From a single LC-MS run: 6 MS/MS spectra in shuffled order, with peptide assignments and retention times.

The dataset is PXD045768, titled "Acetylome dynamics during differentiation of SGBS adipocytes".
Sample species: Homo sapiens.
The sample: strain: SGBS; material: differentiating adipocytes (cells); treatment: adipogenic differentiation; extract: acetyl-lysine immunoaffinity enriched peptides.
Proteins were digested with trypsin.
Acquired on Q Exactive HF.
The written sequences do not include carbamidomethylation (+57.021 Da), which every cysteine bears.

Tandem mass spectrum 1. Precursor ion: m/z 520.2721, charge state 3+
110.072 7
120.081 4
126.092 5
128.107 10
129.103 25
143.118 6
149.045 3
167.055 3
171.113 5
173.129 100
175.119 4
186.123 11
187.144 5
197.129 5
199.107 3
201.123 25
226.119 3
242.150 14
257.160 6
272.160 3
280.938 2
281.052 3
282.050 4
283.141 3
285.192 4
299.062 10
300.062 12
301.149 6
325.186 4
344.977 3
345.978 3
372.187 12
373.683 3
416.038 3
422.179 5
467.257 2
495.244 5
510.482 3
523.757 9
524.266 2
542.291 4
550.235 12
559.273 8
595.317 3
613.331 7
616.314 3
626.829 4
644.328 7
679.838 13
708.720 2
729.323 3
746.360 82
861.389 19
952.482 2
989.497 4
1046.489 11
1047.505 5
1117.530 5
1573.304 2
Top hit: TVAGLAGKDPVQCSR
Est. probability: 99%
Fragment matches: 143.118: internal-VA-CO, 171.113: internal-VA, 173.129: a2, 175.119: y1, 186.123: internal-GK, 197.129: internal-PV, 201.123: b2, 242.150: internal-AGL, 257.160: internal-AGK, 272.160: b3, 301.149: internal-GKD, 325.186: internal-PVQ, 372.187: internal-AGKD, 373.683: y6²⁺, 422.179: y3, 495.244: y8²⁺, 523.757: y9²⁺, 550.235: y4, 559.273: y10²⁺, 644.328: y12²⁺, 679.838: y13²⁺, 729.323: y6-NH3, 746.360: y6, 861.389: y7, 989.497: y8, 1046.489: y9, 1117.530: y10
Elution time: 27.9 minutes

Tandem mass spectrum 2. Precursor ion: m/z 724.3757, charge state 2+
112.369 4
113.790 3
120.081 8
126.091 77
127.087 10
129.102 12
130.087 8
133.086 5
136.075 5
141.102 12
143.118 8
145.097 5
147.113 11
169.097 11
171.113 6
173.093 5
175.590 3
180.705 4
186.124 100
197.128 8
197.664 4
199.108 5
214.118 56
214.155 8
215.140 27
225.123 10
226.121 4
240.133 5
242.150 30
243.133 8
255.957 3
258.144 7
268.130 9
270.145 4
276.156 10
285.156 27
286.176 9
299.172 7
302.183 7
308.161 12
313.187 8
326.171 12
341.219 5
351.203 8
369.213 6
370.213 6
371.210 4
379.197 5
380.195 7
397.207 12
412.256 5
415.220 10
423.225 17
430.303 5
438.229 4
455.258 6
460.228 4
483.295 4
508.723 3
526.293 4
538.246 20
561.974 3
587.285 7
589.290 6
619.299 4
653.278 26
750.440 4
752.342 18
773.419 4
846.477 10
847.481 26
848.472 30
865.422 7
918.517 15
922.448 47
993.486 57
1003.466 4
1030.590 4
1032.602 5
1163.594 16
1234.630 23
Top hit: NVAK[Acetyl]AGLVDDFEK
Est. probability: 99%
Fragment matches: 120.081: imm. F, 126.091: imm. K(ac)-NH3, 129.102: y1-H2O, 130.087: y1-NH3, 143.118: imm. K(ac), 147.113: y1, 171.113: internal-VA, 186.124: a2, 214.118: b2, 214.155: internal-AK[Acetyl]-CO, 242.150: internal-AK[Acetyl], 258.144: y2-H2O, 268.130: b3-NH3, 276.156: y2, 285.156: b3, 299.172: internal-K[Acetyl]AG, 313.187: internal-AK[Acetyl]A, 341.219: internal-VAK[Acetyl], 412.256: internal-VAK[Acetyl]A, 423.225: y3, 438.229: b4-NH3, 455.258: b4, 526.293: b5, 538.246: y4, 653.278: y5, 752.342: y6, 865.422: y7, 922.448: y8, 993.486: y9, 1163.594: y10, 1234.630: y11
Elution time: 61.7 minutes

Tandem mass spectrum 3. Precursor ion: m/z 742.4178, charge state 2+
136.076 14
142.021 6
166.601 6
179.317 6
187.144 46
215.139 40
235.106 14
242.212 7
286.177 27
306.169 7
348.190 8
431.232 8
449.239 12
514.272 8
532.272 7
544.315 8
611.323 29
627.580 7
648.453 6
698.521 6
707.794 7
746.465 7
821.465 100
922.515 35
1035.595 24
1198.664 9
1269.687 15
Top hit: TIAYLTPLPQPNR
Est. probability: 99%
Fragment matches: 136.076: imm. Y, 187.144: a2, 215.139: b2, 235.106: internal-AY, 286.177: b3, 348.190: internal-IAY, 431.232: b4-H2O, 449.239: b4, 514.272: y4, 544.315: b5-H2O, 611.323: y5, 821.465: y7, 922.515: y8, 1035.595: y9, 1198.664: y10, 1269.687: y11
Elution time: 64.2 minutes

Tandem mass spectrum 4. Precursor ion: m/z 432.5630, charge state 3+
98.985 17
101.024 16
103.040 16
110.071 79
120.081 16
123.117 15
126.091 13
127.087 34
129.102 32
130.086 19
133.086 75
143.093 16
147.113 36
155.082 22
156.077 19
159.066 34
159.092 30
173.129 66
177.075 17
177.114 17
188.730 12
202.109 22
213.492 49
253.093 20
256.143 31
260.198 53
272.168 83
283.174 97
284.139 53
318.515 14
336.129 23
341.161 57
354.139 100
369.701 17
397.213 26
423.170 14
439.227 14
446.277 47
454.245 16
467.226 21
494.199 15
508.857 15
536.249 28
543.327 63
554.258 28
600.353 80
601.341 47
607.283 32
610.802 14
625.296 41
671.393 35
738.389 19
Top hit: TDHISAAGPWLK
Est. probability: 99%
Fragment matches: 110.071: imm. H, 127.087: internal-GP-CO, 129.102: y1-H2O, 130.086: y1-NH3, 147.113: y1, 155.082: internal-GP, 159.092: imm. W, 253.093: internal-DH, 256.143: internal-PW-CO, 260.198: y2, 272.168: y4²⁺, 284.139: internal-PW, 336.129: b3-H2O, 341.161: internal-GPW, 354.139: b3, 446.277: y3, 454.245: internal-GPWL, 467.226: b4, 536.249: b5-H2O, 543.327: y4, 554.258: b5, 600.353: y5, 607.283: b6-H2O, 625.296: b6, 671.393: y6
Elution time: 43.1 minutes

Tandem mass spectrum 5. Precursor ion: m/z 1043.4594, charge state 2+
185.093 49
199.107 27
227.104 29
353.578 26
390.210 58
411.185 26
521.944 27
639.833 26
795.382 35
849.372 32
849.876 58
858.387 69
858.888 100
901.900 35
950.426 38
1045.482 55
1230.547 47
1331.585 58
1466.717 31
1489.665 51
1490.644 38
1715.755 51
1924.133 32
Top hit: GEPSPEGTTGQSYNQYSQR
Est. probability: 99%
Fragment matches: 185.093: internal-PS, 199.107: internal-EP-CO, 227.104: internal-EP, 390.210: y3, 411.185: internal-EPSP, 795.382: y6, 849.372: y15-H2O²⁺, 849.876: y15-NH3²⁺, 858.387: y15²⁺, 858.888: y15²⁺+i, 901.900: y16²⁺, 950.426: y17²⁺, 1045.482: y8, 1230.547: y10, 1331.585: y11, 1489.665: y13, 1715.755: y15
Elution time: 34.0 minutes

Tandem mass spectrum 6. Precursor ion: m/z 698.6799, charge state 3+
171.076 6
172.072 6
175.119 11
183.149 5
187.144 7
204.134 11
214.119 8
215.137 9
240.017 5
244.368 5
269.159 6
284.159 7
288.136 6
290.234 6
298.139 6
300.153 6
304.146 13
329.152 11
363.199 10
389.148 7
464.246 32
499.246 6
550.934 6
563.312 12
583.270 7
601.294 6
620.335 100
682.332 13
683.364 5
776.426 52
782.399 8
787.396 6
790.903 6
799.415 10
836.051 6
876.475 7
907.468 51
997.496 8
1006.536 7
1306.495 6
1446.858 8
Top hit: EDDKLVVECVMK[Formyl]GVTSTR
Est. probability: 90%
Fragment matches: 175.119: y1, 214.119: internal-K[Formyl]G, 288.136: internal-MK[Formyl], 363.199: y3, 389.148: internal-VEC, 464.246: y4, 563.312: y5, 583.270: b5-H2O, 620.335: y6, 776.426: y7, 782.399: b7-NH3, 799.415: b7, 907.468: y8, 1006.536: y9
Elution time: 76.5 minutes